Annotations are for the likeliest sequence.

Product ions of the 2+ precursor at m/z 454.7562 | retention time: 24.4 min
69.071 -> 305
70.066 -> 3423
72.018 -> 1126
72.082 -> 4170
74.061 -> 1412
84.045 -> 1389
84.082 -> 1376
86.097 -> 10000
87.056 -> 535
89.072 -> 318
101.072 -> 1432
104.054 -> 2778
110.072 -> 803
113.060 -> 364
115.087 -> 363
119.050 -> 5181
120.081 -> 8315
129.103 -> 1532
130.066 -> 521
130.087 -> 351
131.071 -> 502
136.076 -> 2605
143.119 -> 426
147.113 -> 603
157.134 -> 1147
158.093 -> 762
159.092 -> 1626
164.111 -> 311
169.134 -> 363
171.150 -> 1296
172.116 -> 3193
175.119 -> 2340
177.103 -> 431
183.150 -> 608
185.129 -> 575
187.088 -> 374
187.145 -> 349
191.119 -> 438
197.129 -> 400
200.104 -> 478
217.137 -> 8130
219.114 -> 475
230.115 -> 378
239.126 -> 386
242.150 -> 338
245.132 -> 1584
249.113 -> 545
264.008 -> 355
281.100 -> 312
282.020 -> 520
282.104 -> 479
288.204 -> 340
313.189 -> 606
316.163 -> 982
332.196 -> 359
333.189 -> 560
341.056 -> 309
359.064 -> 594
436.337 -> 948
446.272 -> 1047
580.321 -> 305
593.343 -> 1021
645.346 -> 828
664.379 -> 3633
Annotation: {"immonium L/I": 86.097, "immonium F": 120.081, "a2": 217.137, "y6": 664.379, "immonium M": 104.054, "y1": 175.119, "b2": 245.132, "immonium T": 74.061, "internal-IA-28": 157.134, "y4": 446.272, "y5": 593.343, "y1-17": 158.093, "internal-IA": 185.129, "y3": 333.189, "internal-AF": 219.114, "internal-AF-28": 191.119, "internal-IAF": 332.196}
Rank 1: MIAFLTGR
Confidence in the match: 99%
PTMs: none | Molecular formula: C41H69N11O10S | Monoisotopic mass: 907.4950 Da | Matched intensity: 50% | Bond coverage: 5 of 7 | Species: Nitrospira moscoviensis | Observed mass: 907.498 Da | Residues the ladder does not order: M1-I2, T6-G7

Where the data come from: Sample species: Nitrospira moscoviensis. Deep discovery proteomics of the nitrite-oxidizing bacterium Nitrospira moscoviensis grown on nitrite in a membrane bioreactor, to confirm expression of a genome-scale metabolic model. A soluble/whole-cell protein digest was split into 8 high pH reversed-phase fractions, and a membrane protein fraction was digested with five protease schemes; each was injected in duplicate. Sample details: strain: M-1; genome: NZ_CP011801.1; material: cells; medium: NOB mineral salts medium with nitrite; setting: membrane bioreactor, steady state; extract: membrane protein fraction (DDM solubilised). The protease here was trypsin. Data acquired on Q Exactive.